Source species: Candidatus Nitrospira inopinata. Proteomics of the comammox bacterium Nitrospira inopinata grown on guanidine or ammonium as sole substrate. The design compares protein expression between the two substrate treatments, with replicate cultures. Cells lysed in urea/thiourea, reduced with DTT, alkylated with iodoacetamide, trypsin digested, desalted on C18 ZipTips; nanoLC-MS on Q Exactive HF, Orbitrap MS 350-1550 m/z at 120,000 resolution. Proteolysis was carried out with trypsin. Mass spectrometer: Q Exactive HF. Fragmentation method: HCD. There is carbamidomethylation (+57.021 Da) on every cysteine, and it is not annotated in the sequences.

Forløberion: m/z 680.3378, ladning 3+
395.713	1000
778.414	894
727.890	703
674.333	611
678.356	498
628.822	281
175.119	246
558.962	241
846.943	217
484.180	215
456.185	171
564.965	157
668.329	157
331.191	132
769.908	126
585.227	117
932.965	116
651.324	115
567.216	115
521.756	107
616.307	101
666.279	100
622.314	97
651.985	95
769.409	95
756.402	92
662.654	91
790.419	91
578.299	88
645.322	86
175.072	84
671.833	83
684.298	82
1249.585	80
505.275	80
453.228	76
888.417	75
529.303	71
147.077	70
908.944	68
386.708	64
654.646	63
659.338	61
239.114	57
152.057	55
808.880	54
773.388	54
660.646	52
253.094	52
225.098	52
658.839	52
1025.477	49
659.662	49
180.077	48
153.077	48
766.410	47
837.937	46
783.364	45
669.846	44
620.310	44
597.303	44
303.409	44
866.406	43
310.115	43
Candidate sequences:
- SSGDHTVVTLHDERAGTTR, probability 0.99
Molecular formula: C82H135N29O32; Precursor mass error: +4.3 ppm; Organism: Candidatus Nitrospira; Precursor neutral mass: 2037.992 Da; Residues whose order the peaks leave open: G3-D4, A15-T18
Interpreted peaks: y1 (175.119), y5 (505.275), y6 2+ (331.191), y7 (790.419), y7 2+ (395.713), y8 2+ (453.228), y9 2+ (521.756), y10 2+ (578.299), y11 2+ (628.822), y12 2+ (678.356), y13 2+ (727.890), y14 2+ (778.414), y15 2+ (846.943), y17 2+ (932.965), y17 3+ (622.314), y18 3+ (651.324), b2 (175.072), b5 (484.180), b6 (585.227), b7 (684.298), b8 (783.364), b12 (1249.585), y7-NH3 (773.388), y7-H2O 2+ (386.708), y8-NH3 (888.417), y9-NH3 (1025.477), y11-NH3 2+ (620.310), y12-NH3 2+ (669.846), y14-H2O 2+ (769.409), y14-NH3 2+ (769.908), y15-H2O 2+ (837.937), b6-H2O (567.216), b7-H2O (666.279), b9-H2O (866.406), a2 (147.077), a5 (456.185), p-H2O 3+ (674.333), int. DH-CO (225.098), int. HT (239.114), int. DH (253.094), int. GDH (310.115)